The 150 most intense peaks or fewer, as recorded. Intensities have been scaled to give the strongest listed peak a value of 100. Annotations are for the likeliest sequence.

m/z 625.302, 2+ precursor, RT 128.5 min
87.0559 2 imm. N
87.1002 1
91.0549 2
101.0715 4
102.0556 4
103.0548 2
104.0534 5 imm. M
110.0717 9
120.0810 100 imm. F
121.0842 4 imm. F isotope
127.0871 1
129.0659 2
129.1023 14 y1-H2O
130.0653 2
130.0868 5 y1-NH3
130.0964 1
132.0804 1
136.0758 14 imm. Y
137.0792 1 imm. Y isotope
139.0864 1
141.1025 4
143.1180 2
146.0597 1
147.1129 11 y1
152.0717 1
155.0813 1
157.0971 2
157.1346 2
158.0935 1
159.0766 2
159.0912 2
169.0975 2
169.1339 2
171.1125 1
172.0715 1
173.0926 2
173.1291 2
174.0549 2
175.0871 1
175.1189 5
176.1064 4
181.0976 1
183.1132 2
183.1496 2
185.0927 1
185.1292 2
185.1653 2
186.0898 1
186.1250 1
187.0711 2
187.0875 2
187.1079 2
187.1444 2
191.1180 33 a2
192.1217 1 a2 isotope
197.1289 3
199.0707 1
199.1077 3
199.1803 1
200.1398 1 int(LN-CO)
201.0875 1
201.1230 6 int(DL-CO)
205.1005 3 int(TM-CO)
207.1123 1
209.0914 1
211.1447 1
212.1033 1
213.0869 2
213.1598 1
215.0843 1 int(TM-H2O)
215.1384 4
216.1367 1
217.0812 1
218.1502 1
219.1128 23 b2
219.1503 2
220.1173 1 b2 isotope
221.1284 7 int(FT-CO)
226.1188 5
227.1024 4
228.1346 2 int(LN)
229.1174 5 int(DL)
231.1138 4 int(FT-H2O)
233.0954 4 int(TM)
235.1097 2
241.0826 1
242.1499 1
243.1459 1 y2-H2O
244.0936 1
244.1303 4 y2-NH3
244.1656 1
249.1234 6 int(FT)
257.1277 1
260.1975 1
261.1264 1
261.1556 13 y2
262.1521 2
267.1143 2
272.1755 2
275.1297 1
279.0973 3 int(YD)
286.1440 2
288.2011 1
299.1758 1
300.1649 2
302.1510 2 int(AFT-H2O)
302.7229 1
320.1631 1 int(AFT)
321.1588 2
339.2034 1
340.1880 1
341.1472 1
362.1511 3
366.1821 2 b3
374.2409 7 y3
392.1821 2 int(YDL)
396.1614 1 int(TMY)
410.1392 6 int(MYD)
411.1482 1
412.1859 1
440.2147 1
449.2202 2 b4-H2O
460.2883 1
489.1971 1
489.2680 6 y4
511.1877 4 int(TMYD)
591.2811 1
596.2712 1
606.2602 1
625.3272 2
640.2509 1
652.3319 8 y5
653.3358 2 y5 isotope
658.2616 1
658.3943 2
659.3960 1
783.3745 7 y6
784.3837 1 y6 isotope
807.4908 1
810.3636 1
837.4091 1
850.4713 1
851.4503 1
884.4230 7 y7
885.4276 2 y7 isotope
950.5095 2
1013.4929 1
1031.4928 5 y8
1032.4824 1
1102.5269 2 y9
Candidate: FAFTMYDLNK
Match confidence: almost certain
Other contenders: n/a
Modified residues: none
Formula: C59H84N12O16S
Intensity explained: 65%
Backbone bonds with an ion: 9 of 9
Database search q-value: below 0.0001
Observed mass: 1248.589 Da
Order taken from the database: none

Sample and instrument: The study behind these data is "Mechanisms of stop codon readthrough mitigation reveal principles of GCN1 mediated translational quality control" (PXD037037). Species listed for the study: Caenorhabditis elegans and Homo sapiens. Proteolysis: trypsin. Instrument = Q Exactive HF; fragmentation = HCD.